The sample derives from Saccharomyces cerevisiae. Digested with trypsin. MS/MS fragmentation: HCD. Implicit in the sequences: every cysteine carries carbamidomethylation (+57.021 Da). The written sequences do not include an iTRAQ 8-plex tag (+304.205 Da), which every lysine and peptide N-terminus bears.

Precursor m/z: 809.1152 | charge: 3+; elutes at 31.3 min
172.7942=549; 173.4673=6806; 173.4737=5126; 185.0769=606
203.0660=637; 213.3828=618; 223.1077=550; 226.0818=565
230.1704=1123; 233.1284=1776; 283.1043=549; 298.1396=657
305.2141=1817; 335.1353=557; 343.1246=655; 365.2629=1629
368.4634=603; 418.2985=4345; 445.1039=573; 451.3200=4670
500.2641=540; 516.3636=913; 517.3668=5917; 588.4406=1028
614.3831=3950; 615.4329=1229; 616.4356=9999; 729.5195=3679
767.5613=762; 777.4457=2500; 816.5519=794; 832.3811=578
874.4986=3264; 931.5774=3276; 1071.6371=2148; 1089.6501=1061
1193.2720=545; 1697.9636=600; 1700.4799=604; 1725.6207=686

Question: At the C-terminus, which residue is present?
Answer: The residue is lysine (K).

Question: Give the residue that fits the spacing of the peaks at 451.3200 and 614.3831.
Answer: The interval measures 163.0631 and matches tyrosine (Y), residue mass 163.0633.

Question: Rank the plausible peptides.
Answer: LVVISDASYGNQPYYK
Conf.: secure

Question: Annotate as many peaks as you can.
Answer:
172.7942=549 n/a; 173.4673=6806 n/a; 173.4737=5126 n/a; 185.0769=606 n/a
203.0660=637 SD internal; 213.3828=618 n/a; 223.1077=550 n/a; 226.0818=565 n/a
230.1704=1123 n/a; 233.1284=1776 n/a; 283.1043=549 n/a; 298.1396=657 n/a
305.2141=1817 cleaved tag; 335.1353=557 YGN internal; 343.1246=655 n/a; 365.2629=1629 n/a
368.4634=603 n/a; 418.2985=4345 b1+; 445.1039=573 n/a; 451.3200=4670 y1+
500.2641=540 n/a; 516.3636=913 n/a; 517.3668=5917 b2+; 588.4406=1028 a3+
614.3831=3950 y2+; 615.4329=1229 n/a; 616.4356=9999 b3+; 729.5195=3679 b4+
767.5613=762 n/a; 777.4457=2500 y3+; 816.5519=794 b5+; 832.3811=578 n/a
874.4986=3264 y4+; 931.5774=3276 b6+; 1071.6371=2148 b8-H2O+; 1089.6501=1061 b8+
1193.2720=545 n/a; 1697.9636=600 n/a; 1700.4799=604 n/a; 1725.6207=686 n/a

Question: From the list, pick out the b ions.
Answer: b1, b2, b3, b4, b5, b6 and b8.